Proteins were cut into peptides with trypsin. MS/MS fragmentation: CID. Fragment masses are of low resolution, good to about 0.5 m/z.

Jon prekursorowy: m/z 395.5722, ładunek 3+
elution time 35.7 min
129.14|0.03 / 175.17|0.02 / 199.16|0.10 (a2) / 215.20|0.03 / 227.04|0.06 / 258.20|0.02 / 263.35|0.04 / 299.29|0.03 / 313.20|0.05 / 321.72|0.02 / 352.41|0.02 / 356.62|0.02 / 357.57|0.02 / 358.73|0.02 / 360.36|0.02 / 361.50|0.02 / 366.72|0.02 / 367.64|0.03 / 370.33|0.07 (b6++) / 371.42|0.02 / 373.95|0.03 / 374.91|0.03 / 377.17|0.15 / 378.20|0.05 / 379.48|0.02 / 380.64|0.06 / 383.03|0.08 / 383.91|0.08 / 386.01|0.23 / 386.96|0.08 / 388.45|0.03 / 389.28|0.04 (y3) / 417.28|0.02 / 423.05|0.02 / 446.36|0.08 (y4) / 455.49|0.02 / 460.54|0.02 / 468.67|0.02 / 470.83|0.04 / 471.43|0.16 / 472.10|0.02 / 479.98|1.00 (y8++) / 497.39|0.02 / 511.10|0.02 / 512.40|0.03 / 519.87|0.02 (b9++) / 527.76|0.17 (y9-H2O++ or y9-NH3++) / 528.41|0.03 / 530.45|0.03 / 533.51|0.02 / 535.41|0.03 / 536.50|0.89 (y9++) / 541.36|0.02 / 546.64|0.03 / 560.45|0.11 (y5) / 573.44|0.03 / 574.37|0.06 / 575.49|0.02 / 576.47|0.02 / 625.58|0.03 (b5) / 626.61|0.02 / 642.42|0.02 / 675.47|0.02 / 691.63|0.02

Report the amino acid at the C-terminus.
K = lysine.

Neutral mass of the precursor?
1183.695 Da, from (m/z − 1.00728) × 3.

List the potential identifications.
IIRLENGLEK 0.99

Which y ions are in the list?
y3, y4, y5, y8 and y9.

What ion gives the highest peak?
The peak at m/z 479.98 belongs to y8++, i.e. the last 8 residues (RLENGLEK), charge 2+.

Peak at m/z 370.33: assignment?
For m/z 370.33, the assignment is b6++: the first 6 residues (IIRLEN), charge 2+.